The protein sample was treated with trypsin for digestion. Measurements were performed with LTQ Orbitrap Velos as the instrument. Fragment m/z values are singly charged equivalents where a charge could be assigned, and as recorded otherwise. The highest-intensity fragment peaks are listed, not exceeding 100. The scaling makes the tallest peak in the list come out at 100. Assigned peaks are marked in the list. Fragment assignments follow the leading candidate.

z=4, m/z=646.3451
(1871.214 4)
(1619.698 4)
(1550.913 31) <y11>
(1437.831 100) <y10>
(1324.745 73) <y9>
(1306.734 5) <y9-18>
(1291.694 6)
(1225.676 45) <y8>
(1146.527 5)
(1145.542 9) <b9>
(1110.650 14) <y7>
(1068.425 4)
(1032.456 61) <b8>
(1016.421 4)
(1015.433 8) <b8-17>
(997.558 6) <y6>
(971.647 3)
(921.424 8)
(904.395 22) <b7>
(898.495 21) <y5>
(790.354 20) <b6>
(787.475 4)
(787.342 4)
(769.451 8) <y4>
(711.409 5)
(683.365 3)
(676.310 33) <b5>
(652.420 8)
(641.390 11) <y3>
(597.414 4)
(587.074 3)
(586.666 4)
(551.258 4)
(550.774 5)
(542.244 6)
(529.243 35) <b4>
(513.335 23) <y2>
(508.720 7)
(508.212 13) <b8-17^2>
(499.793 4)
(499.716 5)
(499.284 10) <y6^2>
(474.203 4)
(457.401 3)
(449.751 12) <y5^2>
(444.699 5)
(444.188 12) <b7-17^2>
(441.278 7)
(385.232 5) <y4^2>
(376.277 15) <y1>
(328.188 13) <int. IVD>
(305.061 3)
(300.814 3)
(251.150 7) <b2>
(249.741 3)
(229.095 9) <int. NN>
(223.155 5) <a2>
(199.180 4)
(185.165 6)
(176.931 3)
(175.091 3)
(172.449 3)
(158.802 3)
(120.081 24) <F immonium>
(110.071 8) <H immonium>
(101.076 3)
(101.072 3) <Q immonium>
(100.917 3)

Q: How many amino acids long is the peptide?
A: Its length is 19 residues.

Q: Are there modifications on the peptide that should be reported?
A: Yes. To be listed: a TMT 6/10/11-plex tag on K19.

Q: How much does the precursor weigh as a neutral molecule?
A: In daltons, 2581.351, from (m/z − 1.00728) × 4.

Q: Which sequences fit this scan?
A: HIDYFNNQIIVDLVEQQHK[+229.1629] - 0.99